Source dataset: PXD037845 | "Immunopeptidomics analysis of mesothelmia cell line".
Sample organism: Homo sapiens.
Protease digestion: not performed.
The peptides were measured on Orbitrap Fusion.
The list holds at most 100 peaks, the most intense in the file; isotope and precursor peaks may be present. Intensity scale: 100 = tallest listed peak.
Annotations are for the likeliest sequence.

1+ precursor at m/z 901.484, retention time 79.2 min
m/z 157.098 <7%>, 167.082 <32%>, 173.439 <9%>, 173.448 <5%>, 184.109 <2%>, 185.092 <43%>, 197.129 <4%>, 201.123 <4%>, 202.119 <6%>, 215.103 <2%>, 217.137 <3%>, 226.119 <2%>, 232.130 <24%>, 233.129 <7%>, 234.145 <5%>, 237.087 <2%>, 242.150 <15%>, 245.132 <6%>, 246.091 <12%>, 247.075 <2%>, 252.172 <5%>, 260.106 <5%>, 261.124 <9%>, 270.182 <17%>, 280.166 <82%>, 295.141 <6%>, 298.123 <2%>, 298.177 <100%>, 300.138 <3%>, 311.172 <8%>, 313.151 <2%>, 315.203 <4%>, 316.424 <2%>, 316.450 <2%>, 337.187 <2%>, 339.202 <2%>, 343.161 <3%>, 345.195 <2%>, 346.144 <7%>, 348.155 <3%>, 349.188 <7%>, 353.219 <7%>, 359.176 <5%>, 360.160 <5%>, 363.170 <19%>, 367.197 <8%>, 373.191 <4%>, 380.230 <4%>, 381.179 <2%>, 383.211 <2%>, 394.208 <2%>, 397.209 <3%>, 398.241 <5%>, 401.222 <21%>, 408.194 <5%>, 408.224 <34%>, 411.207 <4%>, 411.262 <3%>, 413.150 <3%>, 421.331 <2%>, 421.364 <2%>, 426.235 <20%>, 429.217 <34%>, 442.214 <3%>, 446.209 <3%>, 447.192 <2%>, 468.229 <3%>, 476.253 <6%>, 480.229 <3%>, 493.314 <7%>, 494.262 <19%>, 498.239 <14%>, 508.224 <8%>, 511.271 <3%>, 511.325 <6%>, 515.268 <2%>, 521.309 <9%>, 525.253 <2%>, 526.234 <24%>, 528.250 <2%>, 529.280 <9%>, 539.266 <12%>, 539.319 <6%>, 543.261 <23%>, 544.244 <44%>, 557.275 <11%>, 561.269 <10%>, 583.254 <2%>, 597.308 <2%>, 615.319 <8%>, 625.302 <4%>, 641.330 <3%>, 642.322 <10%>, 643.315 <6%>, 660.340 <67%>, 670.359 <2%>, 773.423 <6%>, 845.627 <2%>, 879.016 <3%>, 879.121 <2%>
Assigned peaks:
- 232.130: y2
- 363.170: y3
- 476.253: y4
- 660.340: y6
- 773.423: y7
- 242.150: b3
- 339.202: b4
- 426.235: b5
- 539.319: b6
- 670.359: b7
- 642.322: y6-18
- 643.315: y6-17
- 408.224: b5-18
- 521.309: b6-18
- 398.241: a5
- 511.325: a6
- 280.166: internal IPS-18
- 298.177: internal IPS
- 359.176: internal IMN
- 411.262: internal IPSI
- 429.217: internal PSIM
- 446.209: internal SIMN
- 543.261: internal PSIMN
Likeliest peptide: GAIPSIMNV (prob. 0.99)
Modified residues: none | Molecular formula: C39H68N10O12S | Monoisotopic mass: 900.4739 Da | Share of listed intensity explained: 48% | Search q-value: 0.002 | Precursor neutral mass: 900.477 Da